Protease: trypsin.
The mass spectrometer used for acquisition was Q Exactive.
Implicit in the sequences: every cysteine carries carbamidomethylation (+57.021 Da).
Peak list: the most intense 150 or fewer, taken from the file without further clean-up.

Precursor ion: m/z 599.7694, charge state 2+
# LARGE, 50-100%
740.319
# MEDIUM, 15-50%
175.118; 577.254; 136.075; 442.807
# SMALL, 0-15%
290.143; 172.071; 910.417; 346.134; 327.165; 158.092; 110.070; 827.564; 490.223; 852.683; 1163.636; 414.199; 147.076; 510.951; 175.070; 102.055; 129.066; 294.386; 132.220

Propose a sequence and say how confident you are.
SSNGIYSAEDR (prob. 99%)

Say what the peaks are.
175.118 [y1]; 290.143 [y2]; 490.223 [y4]; 577.254 [y5]; 740.319 [y6]; 910.417 [y8]; 175.070 [b2]; 346.134 [b4]; 158.092 [y1-17]; 147.076 [a2]; 172.071 [NG internal]; 102.055 [immonium E]; 136.075 [immonium Y]

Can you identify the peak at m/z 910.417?
The peak at m/z 910.417 is y8: the last 8 residues (GIYSAEDR), charge 1+.

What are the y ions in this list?
y1, y2, y4, y5, y6 and y8.